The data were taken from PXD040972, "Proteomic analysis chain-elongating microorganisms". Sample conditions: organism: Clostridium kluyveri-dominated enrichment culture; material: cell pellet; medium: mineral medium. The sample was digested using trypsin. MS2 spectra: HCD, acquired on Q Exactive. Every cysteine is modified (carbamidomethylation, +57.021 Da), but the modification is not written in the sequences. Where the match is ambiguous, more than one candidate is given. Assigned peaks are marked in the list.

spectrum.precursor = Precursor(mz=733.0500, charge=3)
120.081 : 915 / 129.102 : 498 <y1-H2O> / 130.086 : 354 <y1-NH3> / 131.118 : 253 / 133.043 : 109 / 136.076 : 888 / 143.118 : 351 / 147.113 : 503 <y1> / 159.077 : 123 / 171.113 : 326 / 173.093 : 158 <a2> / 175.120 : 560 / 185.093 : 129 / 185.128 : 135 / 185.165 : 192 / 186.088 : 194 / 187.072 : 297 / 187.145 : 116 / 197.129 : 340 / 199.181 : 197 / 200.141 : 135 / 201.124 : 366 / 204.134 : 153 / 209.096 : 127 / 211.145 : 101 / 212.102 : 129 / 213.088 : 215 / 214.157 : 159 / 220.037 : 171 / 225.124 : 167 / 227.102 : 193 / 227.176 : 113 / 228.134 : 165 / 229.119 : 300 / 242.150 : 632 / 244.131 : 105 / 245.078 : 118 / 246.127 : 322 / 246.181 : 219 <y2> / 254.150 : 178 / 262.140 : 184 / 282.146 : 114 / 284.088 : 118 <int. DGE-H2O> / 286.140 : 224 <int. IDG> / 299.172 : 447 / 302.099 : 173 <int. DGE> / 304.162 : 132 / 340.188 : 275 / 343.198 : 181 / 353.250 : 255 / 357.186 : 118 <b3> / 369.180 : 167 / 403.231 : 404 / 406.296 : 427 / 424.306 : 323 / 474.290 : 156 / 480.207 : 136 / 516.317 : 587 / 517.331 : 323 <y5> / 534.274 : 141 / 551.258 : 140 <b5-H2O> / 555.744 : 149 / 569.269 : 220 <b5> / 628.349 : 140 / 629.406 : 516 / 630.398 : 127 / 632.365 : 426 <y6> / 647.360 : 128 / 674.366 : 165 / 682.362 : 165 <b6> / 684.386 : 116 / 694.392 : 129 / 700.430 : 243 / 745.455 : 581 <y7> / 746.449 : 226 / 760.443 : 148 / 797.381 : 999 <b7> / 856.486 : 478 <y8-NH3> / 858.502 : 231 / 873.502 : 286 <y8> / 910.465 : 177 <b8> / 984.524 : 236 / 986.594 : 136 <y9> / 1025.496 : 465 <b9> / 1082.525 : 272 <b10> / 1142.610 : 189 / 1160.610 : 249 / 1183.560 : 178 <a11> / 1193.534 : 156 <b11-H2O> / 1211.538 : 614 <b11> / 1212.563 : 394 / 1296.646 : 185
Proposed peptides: {"EARPDLDIDGELQLDASLVK": "almost certain"}
PTMs: none | Formula: C94H157N25O35 | Calculated mass: 2196.1274 Da | Cleavages seen: 14 of 19